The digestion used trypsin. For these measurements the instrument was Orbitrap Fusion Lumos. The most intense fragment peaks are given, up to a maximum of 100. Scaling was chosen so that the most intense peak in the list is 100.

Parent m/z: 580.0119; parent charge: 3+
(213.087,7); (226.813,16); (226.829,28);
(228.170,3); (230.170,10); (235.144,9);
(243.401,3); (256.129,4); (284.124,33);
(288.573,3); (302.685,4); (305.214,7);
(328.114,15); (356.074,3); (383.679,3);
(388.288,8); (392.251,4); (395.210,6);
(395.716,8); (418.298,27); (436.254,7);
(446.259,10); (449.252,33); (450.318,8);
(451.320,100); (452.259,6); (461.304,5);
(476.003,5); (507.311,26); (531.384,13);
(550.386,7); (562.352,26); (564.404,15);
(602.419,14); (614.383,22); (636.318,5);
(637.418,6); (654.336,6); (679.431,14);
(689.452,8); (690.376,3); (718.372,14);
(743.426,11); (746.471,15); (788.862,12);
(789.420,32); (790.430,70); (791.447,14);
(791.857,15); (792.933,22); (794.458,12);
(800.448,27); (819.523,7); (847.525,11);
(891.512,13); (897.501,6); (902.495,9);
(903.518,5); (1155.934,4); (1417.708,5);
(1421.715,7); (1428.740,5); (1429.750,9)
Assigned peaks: {"451.320": "y1", "564.404": "y2", "679.431": "y3", "794.458": "y4", "891.512": "y5", "446.259": "y5++", "418.298": "b1", "531.384": "b2", "602.419": "b3", "689.452": "b4", "746.471": "b5", "847.525": "b6", "819.523": "a6", "256.129": "int GTP", "328.114": "int PDD", "305.214": "whole tag"}
Likeliest peptide: [TMTpro]-LIASGTPDDLK[TMTpro]
Match confidence: almost certain, 99%
Chemical formula: C65[13C]14H134N14[15N]4O24
Mass error: -1.8 ppm
Explained intensity: 33%
Backbone bonds with an ion: 10 of 10
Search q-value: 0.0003
Residues the ladder does not order: none